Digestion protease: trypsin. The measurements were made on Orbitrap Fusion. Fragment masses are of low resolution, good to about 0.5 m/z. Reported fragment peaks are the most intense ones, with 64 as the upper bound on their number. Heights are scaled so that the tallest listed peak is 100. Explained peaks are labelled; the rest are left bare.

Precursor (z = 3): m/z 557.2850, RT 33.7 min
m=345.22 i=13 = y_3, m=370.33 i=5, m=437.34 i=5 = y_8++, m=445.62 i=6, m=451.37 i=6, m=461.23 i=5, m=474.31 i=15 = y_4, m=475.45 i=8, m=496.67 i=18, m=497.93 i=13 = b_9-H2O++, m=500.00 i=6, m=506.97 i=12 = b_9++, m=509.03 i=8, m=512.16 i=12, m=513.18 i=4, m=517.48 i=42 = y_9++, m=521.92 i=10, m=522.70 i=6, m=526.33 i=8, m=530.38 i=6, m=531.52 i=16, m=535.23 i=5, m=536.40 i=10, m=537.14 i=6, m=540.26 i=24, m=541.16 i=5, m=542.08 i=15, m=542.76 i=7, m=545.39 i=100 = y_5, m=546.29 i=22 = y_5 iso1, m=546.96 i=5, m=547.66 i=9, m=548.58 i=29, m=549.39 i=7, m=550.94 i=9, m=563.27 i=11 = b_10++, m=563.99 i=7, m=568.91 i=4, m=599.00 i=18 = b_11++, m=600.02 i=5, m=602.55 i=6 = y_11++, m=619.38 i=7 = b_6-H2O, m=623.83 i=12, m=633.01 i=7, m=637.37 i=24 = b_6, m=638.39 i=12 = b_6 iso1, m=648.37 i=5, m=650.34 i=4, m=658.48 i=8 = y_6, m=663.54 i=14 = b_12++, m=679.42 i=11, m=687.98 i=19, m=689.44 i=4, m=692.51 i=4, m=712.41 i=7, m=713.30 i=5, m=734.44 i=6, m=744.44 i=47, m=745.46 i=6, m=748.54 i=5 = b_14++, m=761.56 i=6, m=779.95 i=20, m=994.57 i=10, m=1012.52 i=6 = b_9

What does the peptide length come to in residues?
Its length is 15 residues.

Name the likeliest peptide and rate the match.
FFTAGLC[Carbamidomethyl]QSIAEGLR (confidence 0.99)

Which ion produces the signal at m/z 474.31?
m/z 474.31 corresponds to y_4, i.e. the last 4 residues (EGLR), charge 1+.